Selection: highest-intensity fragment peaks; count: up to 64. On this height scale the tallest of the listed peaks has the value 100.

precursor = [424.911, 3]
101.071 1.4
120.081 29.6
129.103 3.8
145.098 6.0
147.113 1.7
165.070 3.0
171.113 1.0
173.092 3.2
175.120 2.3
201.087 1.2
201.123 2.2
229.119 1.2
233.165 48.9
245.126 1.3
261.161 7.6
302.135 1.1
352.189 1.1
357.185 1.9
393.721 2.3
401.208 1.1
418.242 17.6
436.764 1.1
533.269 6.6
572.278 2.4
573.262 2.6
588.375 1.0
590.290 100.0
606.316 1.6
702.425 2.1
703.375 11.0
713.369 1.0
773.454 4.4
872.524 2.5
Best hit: TAEVVANAEKIK 0.90
Formula: C55H97N15O19
Matched intensity: 10%
Cleavages seen: 7 of 11
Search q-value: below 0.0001
From protein: Large ribosomal subunit protein eL8 (rpl7ae, P62426)
Taxon: Methanococcus maripaludis
Order not fixed by the main ion series: T1-A2, A8-I11
Fragment assignments:
101.071 1.4 (?)
120.081 29.6 (?)
129.103 3.8 (y1-H2O)
145.098 6.0 (a2)
147.113 1.7 (y1)
165.070 3.0 (?)
171.113 1.0 (?)
173.092 3.2 (b2)
175.120 2.3 (?)
201.087 1.2 (?)
201.123 2.2 (?)
229.119 1.2 (?)
233.165 48.9 (?)
245.126 1.3 (?)
261.161 7.6 (?)
302.135 1.1 (b3)
352.189 1.1 (?)
357.185 1.9 (?)
393.721 2.3 (?)
401.208 1.1 (b4)
418.242 17.6 (?)
436.764 1.1 (y8^2)
533.269 6.6 (?)
572.278 2.4 (?)
573.262 2.6 (?)
588.375 1.0 (y5)
590.290 100.0 (?)
606.316 1.6 (?)
702.425 2.1 (y6)
703.375 11.0 (?)
713.369 1.0 (?)
773.454 4.4 (y7)
872.524 2.5 (y8)

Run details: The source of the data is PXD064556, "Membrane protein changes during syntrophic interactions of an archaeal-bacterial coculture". Organisms in this study: Nitratidesulfovibrio vulgaris str. Hildenborough and Methanococcus maripaludis S2. Conditions of this sample: treatment: monoculture; material: whole cells; medium: CCMA medium, anaerobic, 37 °C; time: stationary phase. Proteins were digested with trypsin. MS/MS on Orbitrap Exploris 480, fragmentation by HCD.